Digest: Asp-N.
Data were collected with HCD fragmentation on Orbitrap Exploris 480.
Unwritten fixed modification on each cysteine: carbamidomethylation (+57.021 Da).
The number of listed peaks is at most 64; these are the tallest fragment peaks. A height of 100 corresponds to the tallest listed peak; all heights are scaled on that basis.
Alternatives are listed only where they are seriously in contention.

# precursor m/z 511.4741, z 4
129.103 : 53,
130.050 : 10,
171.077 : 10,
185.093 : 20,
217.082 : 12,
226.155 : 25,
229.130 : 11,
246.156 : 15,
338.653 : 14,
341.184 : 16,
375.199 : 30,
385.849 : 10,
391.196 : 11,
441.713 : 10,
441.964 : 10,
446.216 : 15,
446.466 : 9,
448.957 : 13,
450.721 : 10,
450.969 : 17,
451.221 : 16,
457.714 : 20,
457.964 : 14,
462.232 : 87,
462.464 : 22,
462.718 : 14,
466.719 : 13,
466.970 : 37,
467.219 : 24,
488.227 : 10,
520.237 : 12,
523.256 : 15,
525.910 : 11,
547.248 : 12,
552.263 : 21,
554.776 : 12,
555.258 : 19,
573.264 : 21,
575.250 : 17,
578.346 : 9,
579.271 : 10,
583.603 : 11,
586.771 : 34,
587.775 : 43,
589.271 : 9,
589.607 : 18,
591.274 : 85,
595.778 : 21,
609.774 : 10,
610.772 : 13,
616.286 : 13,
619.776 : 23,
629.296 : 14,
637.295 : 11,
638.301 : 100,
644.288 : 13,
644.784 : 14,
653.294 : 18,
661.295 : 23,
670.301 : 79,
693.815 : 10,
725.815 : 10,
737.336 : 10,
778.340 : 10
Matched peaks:
- y2 +RA, 246.156
- y3 +E, 375.199
- y4 +S, 462.232
- y5 +E, 591.274
- y9++, 555.258
- y10++ +E, 619.776
- y11++ +T, 670.301
- y13++ +SE, 778.340
- b3 +DPK, 341.184
- b5 +M[Oxidation]S, 575.250
- b10++, 609.774
- b11++ +S, 653.294
- y2-NH3, 229.130
- y5-H2O, 573.264
- y9-CH4SO++, 523.256
- y10-CH4SO++, 587.775
- y10-H2O++, 610.772
- y11-CH4SO++, 638.301
- y11-H2O++, 661.295
- y12-H2O++, 725.815
- b11-H2O++, 644.288
- b11-NH3++, 644.784
- a2, 185.093
- SE internal, 217.082
- PK internal, 226.155
- PKM[Oxidation]SE internal, 589.271
Candidate peptides:
1. DPKM[Oxidation]SETERQSM[Oxidation]ESERA | 0.99
Chemical formula: C78H131N25O35S2 | Theoretical neutral mass: 2041.8681 Da | Observed mass: 2041.867 Da | Residues whose order the peaks leave open: D1-K3, R9-Q10, R16-A17